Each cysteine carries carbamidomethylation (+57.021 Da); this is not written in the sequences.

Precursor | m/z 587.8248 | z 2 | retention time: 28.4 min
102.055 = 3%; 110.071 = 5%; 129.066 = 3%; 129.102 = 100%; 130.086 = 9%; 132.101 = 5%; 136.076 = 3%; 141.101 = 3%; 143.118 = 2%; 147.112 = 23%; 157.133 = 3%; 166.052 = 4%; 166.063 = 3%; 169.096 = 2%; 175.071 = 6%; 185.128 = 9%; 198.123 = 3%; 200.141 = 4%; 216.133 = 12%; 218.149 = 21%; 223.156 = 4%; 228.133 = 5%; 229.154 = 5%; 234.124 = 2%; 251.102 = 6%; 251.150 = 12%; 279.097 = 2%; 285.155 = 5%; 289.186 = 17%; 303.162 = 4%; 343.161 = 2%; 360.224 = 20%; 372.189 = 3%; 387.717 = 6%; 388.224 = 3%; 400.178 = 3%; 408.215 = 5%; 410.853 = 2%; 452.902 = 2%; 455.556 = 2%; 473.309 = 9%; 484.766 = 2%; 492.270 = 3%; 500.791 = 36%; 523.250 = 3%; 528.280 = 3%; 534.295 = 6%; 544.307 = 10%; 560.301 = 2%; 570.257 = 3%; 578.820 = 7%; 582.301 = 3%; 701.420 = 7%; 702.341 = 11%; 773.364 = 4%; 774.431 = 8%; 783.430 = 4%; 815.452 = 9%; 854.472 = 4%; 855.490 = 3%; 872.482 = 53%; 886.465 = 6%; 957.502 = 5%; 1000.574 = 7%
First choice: SSKGNDIIAAAK
Certainty: 99%
Could also be: n/a
Molecular formula: C49H87N15O18
Monoisotopic mass: 1173.6354 Da
Precursor mass error: -0.3 ppm
Explained intensity: 75%
Bonds covered: 10 of 11
From protein: Vinculin (VCL, P18206)
Location: 981-992
Observed mass: 1173.635 Da
Residues the ladder does not order: D6-I7
Fragment matches: 129.102 = y1-H2O, 130.086 = y1-NH3, 147.112 = y1, 157.133 = int. IA-CO, 175.071 = b2, 185.128 = int. IA, 198.123 = int. SK-H2O, 200.141 = y2-H2O, 216.133 = int. SK, 218.149 = y2, 285.155 = b3-H2O, 289.186 = y3, 303.162 = b3, 343.161 = b4-NH3, 360.224 = y4, 408.215 = b8^2, 473.309 = y5, 500.791 = y10^2, 544.307 = y11^2, 578.820 = precursor-H2O^2, 701.420 = y7, 702.341 = b7, 815.452 = y8, 854.472 = y9-H2O, 872.482 = y9, 886.465 = b9, 957.502 = b10, 1000.574 = y10

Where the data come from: The origin of the sample is Homo sapiens. Fragmentation: HCD.